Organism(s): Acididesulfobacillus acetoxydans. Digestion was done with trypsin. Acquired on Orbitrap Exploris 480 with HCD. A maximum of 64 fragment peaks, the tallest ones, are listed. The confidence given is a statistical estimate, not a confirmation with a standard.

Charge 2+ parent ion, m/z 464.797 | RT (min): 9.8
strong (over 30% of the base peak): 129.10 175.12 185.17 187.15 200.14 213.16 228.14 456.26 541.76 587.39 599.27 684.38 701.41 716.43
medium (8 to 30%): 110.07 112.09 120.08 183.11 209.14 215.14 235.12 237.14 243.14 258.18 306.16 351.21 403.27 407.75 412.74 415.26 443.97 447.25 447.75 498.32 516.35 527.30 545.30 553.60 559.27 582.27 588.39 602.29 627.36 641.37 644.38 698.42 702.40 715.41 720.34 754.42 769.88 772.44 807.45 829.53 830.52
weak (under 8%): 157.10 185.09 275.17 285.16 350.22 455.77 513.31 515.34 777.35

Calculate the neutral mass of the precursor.
927.579 Da, i.e. (m/z − 1.00728) × 2.

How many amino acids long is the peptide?
9 residues in total.

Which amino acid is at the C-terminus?
K, that is, lysine.

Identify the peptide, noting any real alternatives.
VLEALKAGK
Assignment confidence: confident

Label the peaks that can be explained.
y1-H2O (129.10) | a2 (185.17) | b2 (213.16) | y3 (275.17) | y4 (403.27) | y8²⁺ (415.26) | y5 (516.35) | y6 (587.39) | y7-H2O (698.42) | y7 (716.43) | y8 (829.53)

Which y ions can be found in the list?
y3, y4, y5, y6, y7 and y8.

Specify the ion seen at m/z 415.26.
m/z 415.26, ion y8²⁺, the last 8 residues (LEALKAGK), charge 2+.